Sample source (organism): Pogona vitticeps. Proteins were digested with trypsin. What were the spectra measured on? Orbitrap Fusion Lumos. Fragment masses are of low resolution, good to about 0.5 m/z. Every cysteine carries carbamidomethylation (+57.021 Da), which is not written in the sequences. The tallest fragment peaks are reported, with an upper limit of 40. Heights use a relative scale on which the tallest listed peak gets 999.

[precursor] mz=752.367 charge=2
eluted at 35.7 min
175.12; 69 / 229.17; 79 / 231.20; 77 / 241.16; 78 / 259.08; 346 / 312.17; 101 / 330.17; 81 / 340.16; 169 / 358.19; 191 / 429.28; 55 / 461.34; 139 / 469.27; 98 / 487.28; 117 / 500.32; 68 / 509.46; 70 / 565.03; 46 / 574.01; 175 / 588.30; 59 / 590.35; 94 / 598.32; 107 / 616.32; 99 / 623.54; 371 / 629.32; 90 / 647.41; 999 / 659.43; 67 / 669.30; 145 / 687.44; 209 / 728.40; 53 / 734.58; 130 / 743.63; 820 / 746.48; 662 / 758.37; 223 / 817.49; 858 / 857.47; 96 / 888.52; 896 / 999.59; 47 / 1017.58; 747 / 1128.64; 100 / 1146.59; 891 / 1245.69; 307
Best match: EEVEEAAVGESAKR (firm, 99%)
Mods: none | Chemical formula: C61H102N18O26 | Theoretical neutral mass: 1502.7213 Da | Bonds covered: 10 of 13 | From protein: Sarcalumenin isoform X1 (SRL, A0ABM5F115) | Organism: Pogona vitticeps | Neutral mass: 1502.719 Da | Residues whose order the peaks leave open: S11-K13
Labelled peaks:
175.12; 69 [y1] / 229.17; 79 [?] / 231.20; 77 [a2] / 241.16; 78 [b2-18] / 259.08; 346 [b2] / 312.17; 101 [?] / 330.17; 81 [a3] / 340.16; 169 [b3-18] / 358.19; 191 [b3] / 429.28; 55 [?] / 461.34; 139 [y4] / 469.27; 98 [b4-18] / 487.28; 117 [b4] / 500.32; 68 [y10-18^2+] / 509.46; 70 [y10^2+] / 565.03; 46 [y11-18^2+] / 574.01; 175 [y11^2+] / 588.30; 59 [a5] / 590.35; 94 [y5] / 598.32; 107 [b5-18] / 616.32; 99 [b5] / 623.54; 371 [y12^2+] / 629.32; 90 [y6-18] / 647.41; 999 [y6] / 659.43; 67 [a6] / 669.30; 145 [b6-18] / 687.44; 209 [b6] / 728.40; 53 [y7-18] / 734.58; 130 [?] / 743.63; 820 [parent-18^2+] / 746.48; 662 [y7] / 758.37; 223 [b7] / 817.49; 858 [y8] / 857.47; 96 [b8] / 888.52; 896 [y9] / 999.59; 47 [y10-18] / 1017.58; 747 [y10] / 1128.64; 100 [y11-18] / 1146.59; 891 [y11] / 1245.69; 307 [y12]